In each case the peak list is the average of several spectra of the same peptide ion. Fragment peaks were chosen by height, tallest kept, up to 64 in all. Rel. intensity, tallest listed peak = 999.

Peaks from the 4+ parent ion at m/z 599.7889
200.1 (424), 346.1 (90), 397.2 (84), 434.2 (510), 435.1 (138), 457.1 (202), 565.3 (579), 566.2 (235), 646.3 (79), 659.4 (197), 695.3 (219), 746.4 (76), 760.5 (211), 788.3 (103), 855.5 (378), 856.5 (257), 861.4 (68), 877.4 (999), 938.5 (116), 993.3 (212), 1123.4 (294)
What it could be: {"YHHEVDPDEVNALAQLMTWK": "60%"}
Marked peaks: 434.2 y3, 435.1 y3 iso1, 565.3 y4, 566.2 y4 iso1, 659.4 b11-18^2+, 760.5 b13^2+, 788.3 y6-18, 861.4 b7-17, 877.4 y7, 993.3 b8

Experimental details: Organism of origin: Zea mays. Fragmentation = HCD. Low-resolution MS/MS; allow 0.5 m/z on fragment masses.